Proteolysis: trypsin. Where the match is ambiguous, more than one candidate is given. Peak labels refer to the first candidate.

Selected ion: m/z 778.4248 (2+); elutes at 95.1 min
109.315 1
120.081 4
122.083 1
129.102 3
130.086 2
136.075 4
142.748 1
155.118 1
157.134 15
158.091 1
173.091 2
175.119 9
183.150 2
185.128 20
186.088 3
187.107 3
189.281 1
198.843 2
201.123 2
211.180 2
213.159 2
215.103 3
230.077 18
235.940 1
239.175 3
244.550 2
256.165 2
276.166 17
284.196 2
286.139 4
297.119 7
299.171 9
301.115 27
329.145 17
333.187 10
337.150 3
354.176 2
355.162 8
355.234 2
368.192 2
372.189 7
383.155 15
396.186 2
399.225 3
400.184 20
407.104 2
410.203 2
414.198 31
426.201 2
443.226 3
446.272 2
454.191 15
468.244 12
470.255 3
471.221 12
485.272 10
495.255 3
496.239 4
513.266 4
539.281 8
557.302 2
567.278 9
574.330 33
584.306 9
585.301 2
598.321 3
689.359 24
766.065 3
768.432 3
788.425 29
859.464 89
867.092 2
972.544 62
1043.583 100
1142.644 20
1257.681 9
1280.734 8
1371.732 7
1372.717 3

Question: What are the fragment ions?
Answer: y1 +R at 175.119, y2 +T at 276.166, y3 +G at 333.187, y4 +L at 446.272, y5 +Q at 574.330, y6 +D at 689.359, y7 +V at 788.425, y8 +A at 859.464, y9 +I at 972.544, y10 +A at 1043.583, y11 +V at 1142.644, y12 +D at 1257.681, y13 +N at 1371.732, b2 +IA at 185.128, b3 +N at 299.171, b4 +D at 414.198, b5 +V at 513.266, b6 +A at 584.306, b8 +IA at 768.432, y1-NH3 at 158.091, y5-NH3 at 557.302, b4-H2O at 396.186, b5-H2O at 495.255, b5-NH3 at 496.239, b6-NH3 at 567.278, a2 at 157.134, a5 at 485.272, internal AN at 186.088, internal DV-CO at 187.107, internal DV at 215.103, internal ND at 230.077, internal AIA at 256.165, internal VAI at 284.196, internal DVA at 286.139, internal AND at 301.115, internal NDV at 329.145, internal VAIA at 355.234, internal DVAI at 399.225, internal ANDV at 400.184

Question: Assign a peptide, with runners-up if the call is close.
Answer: IANDVAIAVDQLGTR - 0.99

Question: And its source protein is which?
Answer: Ribonucleoside-diphosphate reductase subunit alpha (nrdA, P55982, Helicobacter pylori), residues 275 to 289.

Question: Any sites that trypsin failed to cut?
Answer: No missed cleavages.